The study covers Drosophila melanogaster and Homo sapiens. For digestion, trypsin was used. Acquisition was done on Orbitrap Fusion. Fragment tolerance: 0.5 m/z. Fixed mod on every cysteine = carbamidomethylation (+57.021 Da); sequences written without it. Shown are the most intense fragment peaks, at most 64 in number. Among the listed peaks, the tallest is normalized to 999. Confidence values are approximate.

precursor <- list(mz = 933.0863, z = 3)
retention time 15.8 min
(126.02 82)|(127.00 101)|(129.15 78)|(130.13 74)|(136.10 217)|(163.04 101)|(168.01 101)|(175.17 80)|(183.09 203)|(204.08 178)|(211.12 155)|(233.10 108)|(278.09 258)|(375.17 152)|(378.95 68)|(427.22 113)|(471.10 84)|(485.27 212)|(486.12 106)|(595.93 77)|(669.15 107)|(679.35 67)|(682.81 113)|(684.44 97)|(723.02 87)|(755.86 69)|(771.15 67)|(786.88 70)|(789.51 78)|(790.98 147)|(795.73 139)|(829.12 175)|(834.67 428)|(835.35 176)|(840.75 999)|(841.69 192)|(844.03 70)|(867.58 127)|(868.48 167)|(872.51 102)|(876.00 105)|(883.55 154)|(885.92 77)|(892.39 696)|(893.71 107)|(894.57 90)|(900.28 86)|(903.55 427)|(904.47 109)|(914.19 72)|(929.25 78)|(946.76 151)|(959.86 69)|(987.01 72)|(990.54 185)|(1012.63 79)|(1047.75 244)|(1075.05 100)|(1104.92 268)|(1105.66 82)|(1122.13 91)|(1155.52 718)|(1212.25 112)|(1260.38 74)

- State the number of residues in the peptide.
  25 residues in total.

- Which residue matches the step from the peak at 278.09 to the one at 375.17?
  The residue mass of proline (P) is 97.05, which matches the gap of 97.08.

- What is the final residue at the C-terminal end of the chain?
  Arginine, R.

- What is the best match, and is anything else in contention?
  YNPLTDNSSPTQDHTDGSHLNEQAR [0.99]

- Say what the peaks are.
  840.75 y23(3+), 1155.52 y21(2+), 903.55 y16(2+), 1104.92 y20(2+), 278.09 b2, 1047.75 y19(2+), 136.10 imm(Y), 485.27 y4-H2O, 990.54 y18(2+), 375.17 b3, 946.76 y17(2+), 867.58 y7, 682.81 y12(2+), 1212.25 y22(2+), 175.17 y1, 595.93 b11(2+)

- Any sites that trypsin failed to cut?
  Count: 0.

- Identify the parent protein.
  Protein tramtrack, beta isoform (ttk, P17789, Drosophila melanogaster), residues 320 to 344.